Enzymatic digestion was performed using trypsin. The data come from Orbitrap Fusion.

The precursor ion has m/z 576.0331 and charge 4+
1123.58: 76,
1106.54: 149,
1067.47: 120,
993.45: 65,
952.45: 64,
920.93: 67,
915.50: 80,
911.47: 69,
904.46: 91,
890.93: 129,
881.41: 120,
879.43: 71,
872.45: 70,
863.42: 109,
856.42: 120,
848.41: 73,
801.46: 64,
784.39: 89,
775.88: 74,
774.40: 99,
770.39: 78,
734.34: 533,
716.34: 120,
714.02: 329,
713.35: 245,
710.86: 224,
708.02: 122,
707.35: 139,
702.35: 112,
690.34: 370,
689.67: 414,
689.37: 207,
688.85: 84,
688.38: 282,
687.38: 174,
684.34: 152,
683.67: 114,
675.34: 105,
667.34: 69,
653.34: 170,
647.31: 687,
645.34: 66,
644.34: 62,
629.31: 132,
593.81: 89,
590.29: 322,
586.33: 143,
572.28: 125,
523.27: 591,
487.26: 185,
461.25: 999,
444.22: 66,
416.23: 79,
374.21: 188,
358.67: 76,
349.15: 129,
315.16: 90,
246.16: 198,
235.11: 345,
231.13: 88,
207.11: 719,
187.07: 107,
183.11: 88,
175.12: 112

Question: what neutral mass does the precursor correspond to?
2300.103 Da. Working: subtract the proton mass 1.00728 from the m/z, then multiply by 4.

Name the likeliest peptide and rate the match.
YAGTKTEQNLKDAFSGESQAR 0.99

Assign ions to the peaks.
175.12 → y1
246.16 → y2
374.21 → y3
461.25 → y4
231.13 → y4++
590.29 → y5
647.31 → y6
734.34 → y7
881.41 → y8
952.45 → y9
1067.47 → y10
775.88 → y14++
890.93 → y16++
689.67 → y19+++
713.35 → y20+++
235.11 → b2
879.43 → b8
993.45 → b9
1106.54 → b10
675.34 → b12++
710.86 → b13++
784.39 → b14++
856.42 → b16++
920.93 → b17++
444.22 → y4-NH3
572.28 → y5-H2O
315.16 → y6-H2O++
358.67 → y7-H2O++
702.35 → b13-NH3++
207.11 → a2
187.07 → int DA